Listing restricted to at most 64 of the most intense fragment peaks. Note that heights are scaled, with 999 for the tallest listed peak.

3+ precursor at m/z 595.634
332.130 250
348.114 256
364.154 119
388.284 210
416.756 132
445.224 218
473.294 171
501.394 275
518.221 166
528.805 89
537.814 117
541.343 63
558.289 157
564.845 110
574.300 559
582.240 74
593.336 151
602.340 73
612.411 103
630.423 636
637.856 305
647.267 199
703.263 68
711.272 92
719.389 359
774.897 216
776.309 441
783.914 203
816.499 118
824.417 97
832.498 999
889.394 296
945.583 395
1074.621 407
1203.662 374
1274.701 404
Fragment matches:
388.284  y3
630.423  y5
832.498  y6
416.756  y6^2
945.583  y7
473.294  y7^2
1074.621  y8
537.814  y8^2
1203.662  y9
602.340  y9^2
1274.701  y10
637.856  y10^2
719.389  y11^2
783.914  y12^2
711.272  b6
612.411  y5-H2O
528.805  y8-H2O^2
593.336  y9-H2O^2
774.897  y12-H2O^2
647.267  b6-CH4SO
776.309  b7-CH4SO
889.394  b8-CH4SO
574.300  precursor-CH4SO^3
364.154  internal AEY
Candidates: {"M[Oxidation]AEYAEELW[Oxidation]ELLKK": 0.90}
Modifications: oxidation on M1 and oxidation on W9; Molecular formula: C81H125N17O26S; Calculated mass: 1783.8702 Da; Bonds covered: 9 of 13; Measured neutral mass: 1783.880 Da

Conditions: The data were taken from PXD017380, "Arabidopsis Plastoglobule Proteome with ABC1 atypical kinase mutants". The biological material was derived from Arabidopsis thaliana. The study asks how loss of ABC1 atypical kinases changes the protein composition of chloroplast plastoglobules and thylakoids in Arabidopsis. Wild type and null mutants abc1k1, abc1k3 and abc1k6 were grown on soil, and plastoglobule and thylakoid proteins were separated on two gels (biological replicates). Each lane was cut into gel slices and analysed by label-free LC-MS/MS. Experimental condition: strain: Col-0; time: 2.5 weeks growth; medium: soil, 16 hour photoperiod. The proteins underwent trypsin digestion. The mass spectrometer was Q Exactive.